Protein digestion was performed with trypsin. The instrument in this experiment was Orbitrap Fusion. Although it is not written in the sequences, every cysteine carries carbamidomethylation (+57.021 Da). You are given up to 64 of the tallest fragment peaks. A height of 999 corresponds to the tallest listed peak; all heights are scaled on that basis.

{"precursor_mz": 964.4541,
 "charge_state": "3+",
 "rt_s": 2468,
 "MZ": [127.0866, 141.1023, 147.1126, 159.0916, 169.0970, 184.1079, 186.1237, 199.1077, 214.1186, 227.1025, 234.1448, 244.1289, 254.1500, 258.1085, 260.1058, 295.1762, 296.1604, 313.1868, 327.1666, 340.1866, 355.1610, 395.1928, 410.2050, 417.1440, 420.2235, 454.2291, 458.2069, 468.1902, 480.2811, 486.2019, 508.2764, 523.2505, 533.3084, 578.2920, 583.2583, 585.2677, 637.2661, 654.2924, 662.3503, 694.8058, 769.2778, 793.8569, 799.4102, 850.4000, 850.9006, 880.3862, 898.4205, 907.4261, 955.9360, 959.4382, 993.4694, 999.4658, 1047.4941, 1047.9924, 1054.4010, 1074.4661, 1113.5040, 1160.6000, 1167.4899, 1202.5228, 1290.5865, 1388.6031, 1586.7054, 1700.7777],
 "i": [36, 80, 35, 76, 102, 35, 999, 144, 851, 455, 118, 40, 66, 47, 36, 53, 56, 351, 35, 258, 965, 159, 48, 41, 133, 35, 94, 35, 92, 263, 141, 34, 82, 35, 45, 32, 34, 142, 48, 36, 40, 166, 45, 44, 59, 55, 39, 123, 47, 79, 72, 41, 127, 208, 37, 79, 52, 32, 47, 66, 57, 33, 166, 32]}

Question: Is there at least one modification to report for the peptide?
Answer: No reportable modification.

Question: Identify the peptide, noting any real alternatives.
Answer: NVVPEQMPAPELPTWQDCHELWSK, 0.99

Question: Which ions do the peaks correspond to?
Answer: {"147.1126": "y1+", "234.1448": "y2+", "420.2235": "y3+", "533.3084": "y4+", "662.3503": "y5+", "799.4102": "y6+", "959.4382": "y7+", "1074.4661": "y8+", "1202.5228": "y9+", "1388.6031": "y10+", "694.8058": "y10++", "1586.7054": "y12+", "793.8569": "y12++", "850.4000": "y13++", "1047.4941": "y17++", "214.1186": "b2+", "313.1868": "b3+", "295.1762": "b3-H2O+", "296.1604": "b3-NH3+", "186.1237": "a2+", "141.1023": "int PA-CO", "169.0970": "int PA", "199.1077": "int PT", "227.1025": "int PE", "258.1085": "int EQ", "260.1058": "int QM", "340.1866": "int PEL", "355.1610": "int PEQ", "395.1928": "int PAPE", "454.2291": "int VPEQ", "486.2019": "int PEQM", "508.2764": "int PAPEL", "583.2583": "int PEQMP", "654.2924": "int PEQMPA", "159.0916": "immonium W", "850.9006": "y13++ iso1", "1047.9924": "y17++ iso1"}

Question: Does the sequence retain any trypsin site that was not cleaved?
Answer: Zero.